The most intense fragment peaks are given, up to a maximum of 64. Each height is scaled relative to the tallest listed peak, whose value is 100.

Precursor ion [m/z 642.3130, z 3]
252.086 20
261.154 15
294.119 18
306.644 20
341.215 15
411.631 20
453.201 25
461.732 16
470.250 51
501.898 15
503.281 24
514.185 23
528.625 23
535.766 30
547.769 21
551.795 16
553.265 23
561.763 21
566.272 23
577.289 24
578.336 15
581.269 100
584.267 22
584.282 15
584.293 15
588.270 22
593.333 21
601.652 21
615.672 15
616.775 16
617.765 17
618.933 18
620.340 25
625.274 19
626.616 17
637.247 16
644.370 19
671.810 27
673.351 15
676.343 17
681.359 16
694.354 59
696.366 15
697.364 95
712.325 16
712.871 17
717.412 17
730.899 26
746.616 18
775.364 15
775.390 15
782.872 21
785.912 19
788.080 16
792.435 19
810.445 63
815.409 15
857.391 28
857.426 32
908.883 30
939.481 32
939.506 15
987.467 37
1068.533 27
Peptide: RPENSLLEEYLQYDR (90%)
Chemical formula: C84H129N23O29
Error: -8.0 ppm
Explained intensity: 35%
Bonds covered: 7 of 14
Neutral mass: 1923.917 Da
Order not shown by the fragments: R1-S5, Q12-R15
Fragment annotation: {"y4": 581.269, "y5": 694.354, "y6": 857.426, "b5": 584.282, "b6": 697.364, "b7": 810.445, "b8": 939.481, "b8^2": 470.250, "b9": 1068.533, "y5-H2O": 676.343, "b5-H2O": 566.272, "b7-H2O": 792.435, "b8-NH3^2": 461.732}

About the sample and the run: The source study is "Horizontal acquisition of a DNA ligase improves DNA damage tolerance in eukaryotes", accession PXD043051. The sample material stems from Adineta vaga. Experimental condition: material: whole animal soluble protein extract. Protease used: trypsin. Recorded on timsTOF Pro.